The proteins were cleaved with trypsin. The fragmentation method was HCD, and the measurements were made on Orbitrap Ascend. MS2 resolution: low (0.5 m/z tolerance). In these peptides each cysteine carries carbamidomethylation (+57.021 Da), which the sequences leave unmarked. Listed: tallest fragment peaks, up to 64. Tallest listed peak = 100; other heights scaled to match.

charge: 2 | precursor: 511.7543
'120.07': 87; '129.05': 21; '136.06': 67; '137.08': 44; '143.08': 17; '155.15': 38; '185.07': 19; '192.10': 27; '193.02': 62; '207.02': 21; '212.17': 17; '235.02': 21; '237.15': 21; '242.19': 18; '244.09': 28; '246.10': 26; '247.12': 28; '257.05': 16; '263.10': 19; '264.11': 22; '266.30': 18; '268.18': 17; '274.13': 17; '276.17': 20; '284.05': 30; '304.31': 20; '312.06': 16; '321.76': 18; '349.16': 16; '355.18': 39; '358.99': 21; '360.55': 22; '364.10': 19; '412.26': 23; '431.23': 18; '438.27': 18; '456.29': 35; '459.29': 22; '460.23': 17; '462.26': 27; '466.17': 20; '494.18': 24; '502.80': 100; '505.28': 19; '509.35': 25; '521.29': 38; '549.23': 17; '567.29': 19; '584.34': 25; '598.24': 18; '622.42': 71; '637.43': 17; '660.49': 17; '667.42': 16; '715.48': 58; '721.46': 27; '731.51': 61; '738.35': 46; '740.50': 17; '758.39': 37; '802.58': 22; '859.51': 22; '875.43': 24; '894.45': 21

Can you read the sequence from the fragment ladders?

A precursor at m/z 511.7543 with charge 2+ means a neutral mass of 1021.494 Da.

The y ions, taken from the C-terminus, build up from water plus a proton (19.018):
y 155.15: +136.13 = an unassigned stretch
y 284.05: +128.90 = E
y 355.18: +71.13 = A
y 456.29: +101.11 = T
y 584.34: +128.05 = K/Q
y 731.51: +147.17 = F
y 894.45: +162.94 = Y
Step from the last y ion to MH+: 128.05 = K/Q

Combined: (K/Q)YF(K/Q)TAE<136.13>. These steps give only the mass of each gap.

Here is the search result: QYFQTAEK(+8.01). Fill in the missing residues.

K(+8.01) weighs 136.109, for the gap of 136.13.
The peptide's calculated mass is 1021.496 Da.

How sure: very high, 99%
Peak labels: 502.80 is precursor-H2O++, 120.07 is imm(F), 136.06 is imm(Y), 731.51 is y6, 355.18 is y3, 155.15 is y1, 456.29 is y4, 284.05 is y2, 584.34 is y5, 264.11 is a2, 894.45 is y7, 567.29 is b4, 438.27 is y4-H2O, 549.23 is b4-H2O, 274.13 is b2-H2O